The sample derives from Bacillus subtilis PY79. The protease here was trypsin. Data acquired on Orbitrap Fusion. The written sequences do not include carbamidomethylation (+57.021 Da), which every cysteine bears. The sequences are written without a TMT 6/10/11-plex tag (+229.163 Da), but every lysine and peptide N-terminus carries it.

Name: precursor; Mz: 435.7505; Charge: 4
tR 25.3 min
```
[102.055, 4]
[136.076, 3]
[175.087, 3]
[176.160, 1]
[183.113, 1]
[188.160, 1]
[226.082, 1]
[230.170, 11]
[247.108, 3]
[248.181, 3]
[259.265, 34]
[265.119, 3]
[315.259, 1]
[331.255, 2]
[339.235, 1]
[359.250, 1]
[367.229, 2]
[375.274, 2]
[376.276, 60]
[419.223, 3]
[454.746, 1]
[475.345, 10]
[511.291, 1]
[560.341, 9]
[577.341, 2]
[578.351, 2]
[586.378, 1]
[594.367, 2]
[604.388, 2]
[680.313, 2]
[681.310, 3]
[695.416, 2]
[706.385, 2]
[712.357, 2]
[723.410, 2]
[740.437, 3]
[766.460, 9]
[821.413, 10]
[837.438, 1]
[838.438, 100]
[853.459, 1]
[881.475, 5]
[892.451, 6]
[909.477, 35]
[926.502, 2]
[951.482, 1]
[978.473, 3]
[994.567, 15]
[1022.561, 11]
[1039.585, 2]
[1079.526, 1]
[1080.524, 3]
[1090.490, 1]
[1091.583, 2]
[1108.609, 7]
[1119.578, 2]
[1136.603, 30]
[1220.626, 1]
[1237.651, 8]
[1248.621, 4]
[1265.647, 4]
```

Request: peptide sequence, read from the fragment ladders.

The neutral mass of the precursor (m/z 435.7505, 4+) is 1738.973 Da.

y series, read from the C-terminus, beginning at water plus a proton (19.018):
y1 376.276: +357.258 = K(+229.16)
y2 475.345: +99.069 = V
y3 604.388: +129.043 = E
The gap from the last y ion to the whole peptide (MH+) is 1135.59, which corresponds to a gap that this step does not resolve

b series, N-terminal residue first, counted from a proton (1.007):
b1 367.229: +366.222 = H with the terminal +229.16
b3 594.367: +227.138 = a gap (could be A + R, or L/I + N, or Q + V, in either order)
b4 723.410: +129.043 = E
b5 838.438: +115.028 = D
b6 909.477: +71.039 = A
b7 1022.561: +113.084 = L/I
b8 1136.603: +114.042 = N
b9 1265.647: +129.044 = E
End of the b ladder to MH+ - H2O: 456.32 = a gap (could be K(+229.16) + V, in either order)

Together the steps give H{227.138}EDALNEVK, with each open stretch written as its mass. I and L are not distinguished.

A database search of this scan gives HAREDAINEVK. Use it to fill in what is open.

227.138: AR, 227.138 by calculation
Calculated mass 1738.973 Da; observed 1738.973 Da.

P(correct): 0.99
Assigned peaks: 376.276 = y1, 475.345 = y2, 604.388 = y3, 367.229 = b1, 594.367 = b3, 723.410 = b4, 838.438 = b5, 909.477 = b6, 1022.561 = b7, 1136.603 = b8, 1265.647 = b9, 359.250 = y1-NH3, 586.378 = y3-H2O, 577.341 = b3-NH3, 706.385 = b4-NH3, 821.413 = b5-NH3, 892.451 = b6-NH3, 1119.578 = b8-NH3, 1248.621 = b9-NH3, 339.235 = a1, 695.416 = a4, 881.475 = a6, 994.567 = a7, 1108.609 = a8, 1237.651 = a9, 102.055 = imm. E, 230.170 = tag ion